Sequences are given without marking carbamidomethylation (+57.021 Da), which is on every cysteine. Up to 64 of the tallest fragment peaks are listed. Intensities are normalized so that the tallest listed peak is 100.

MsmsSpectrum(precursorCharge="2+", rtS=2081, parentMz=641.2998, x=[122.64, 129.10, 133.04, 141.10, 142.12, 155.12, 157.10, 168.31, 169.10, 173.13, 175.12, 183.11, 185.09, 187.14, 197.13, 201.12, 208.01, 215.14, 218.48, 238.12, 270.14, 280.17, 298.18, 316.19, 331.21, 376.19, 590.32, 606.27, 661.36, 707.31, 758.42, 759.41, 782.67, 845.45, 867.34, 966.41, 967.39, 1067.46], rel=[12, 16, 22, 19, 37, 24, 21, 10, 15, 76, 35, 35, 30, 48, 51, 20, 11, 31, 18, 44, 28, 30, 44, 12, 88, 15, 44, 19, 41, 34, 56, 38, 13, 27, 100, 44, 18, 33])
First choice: ITTVCTCDGVR, 99%
Modified residues: only the fixed ones; Monoisotopic mass: 1280.5853 Da; Precursor error: -0.2 ppm; Share of listed intensity explained: 58%; Bonds covered: 7 of 10; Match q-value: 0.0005; Stretches of unproven order: I1-T2, C7-D8, G9-V10
Explained peaks:
GV-CO internal	129.10
immonium C(cam)	133.04
GV internal	157.10
TV-CO internal	173.13
y1	175.12
TV-H2O internal	183.11
a2	187.14
b2-H2O	197.13
TV internal	201.12
b2	215.14
b3-H2O	298.18
b3	316.19
y3	331.21
y5	606.27
y6	707.31
y7	867.34
y8	966.41
y9	1067.46

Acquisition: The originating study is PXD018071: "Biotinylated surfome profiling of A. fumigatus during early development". The analysed material came from Aspergillus fumigatus CEA10. Recorded for this sample: strain: CEA10; extract: SDS buffer extract. The digesting enzyme was trypsin. Instrument = Q Exactive HF.